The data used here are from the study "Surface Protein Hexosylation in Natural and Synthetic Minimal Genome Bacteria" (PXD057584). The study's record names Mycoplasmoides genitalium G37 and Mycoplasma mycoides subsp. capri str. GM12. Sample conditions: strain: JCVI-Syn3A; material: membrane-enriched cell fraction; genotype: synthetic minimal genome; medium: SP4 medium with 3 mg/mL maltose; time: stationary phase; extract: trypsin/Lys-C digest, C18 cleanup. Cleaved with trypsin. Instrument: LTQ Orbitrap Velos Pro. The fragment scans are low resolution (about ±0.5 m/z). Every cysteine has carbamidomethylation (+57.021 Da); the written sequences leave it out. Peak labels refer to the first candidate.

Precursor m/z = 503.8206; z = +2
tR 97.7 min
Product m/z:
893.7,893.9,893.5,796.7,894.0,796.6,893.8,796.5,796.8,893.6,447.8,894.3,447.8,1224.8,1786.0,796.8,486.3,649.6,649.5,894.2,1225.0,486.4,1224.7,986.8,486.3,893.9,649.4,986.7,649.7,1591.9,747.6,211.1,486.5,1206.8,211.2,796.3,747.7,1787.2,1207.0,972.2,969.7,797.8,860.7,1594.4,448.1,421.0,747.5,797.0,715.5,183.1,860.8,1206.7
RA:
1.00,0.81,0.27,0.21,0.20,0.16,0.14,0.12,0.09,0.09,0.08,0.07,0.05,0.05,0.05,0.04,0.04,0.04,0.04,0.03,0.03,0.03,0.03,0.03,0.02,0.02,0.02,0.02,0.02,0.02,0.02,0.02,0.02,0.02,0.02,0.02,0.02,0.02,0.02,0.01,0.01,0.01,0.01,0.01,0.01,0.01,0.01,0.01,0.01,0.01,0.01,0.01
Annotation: 486.3 [y4], 649.6 [y5], 796.7 [y6], 893.7 [y7], 447.8 [y7^2], 747.6 [b6], 860.7 [b7]
Best hit: IPFYILLK
Reliability: 0.90
Competing matches: none
Precursor error: +0.4 ppm; Share of listed intensity explained: 34%; Cleavages seen: 6 of 7; Protein match: tRNA threonylcarbamoyladenosine biosynthesis protein TsaE (TS59_0344, A0AAE2EJN3); Observed mass: 1005.627 Da